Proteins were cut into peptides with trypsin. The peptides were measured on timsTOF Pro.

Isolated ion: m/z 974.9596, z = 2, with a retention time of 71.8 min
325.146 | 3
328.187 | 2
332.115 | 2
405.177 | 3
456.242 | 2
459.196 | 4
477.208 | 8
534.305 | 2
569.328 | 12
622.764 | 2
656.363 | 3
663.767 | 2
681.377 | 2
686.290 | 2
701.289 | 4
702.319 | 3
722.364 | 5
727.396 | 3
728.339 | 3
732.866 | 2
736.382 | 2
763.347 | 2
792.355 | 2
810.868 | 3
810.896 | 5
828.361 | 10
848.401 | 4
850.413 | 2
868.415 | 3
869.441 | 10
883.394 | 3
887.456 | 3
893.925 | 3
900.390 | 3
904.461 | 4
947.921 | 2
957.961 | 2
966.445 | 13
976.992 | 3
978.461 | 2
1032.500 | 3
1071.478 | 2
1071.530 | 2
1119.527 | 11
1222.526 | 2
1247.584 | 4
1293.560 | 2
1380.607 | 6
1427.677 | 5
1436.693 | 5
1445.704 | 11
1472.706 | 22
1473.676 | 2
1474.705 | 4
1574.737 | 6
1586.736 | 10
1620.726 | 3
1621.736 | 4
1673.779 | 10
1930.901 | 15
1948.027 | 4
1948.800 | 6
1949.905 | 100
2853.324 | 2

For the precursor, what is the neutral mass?
With 1.00728 as the proton mass, (m/z − 1.00728) × 2 = 1947.905 Da.

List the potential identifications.
1. FQSNPQQSYFAEFEVK - 99%

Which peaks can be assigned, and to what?
y12 1472.706; precursor-17^2+ 966.445; y9 1119.527; y13 1586.736; y7 869.441; y14 1673.779; b4 477.208; y6 722.364; y10 1247.584; b4-18 459.196; b6 702.319; y12-17^2+ 728.339; y8 1032.500; b8-17 900.390
Apparently also in the isolation window: DVLQLSANMEEEGTGISR/2 at m/z 974.96, with b3 328.187; b4 456.242; b5 569.328; b6 656.363; b7 727.396; y11 1222.526; y13 1380.607; y15 1621.736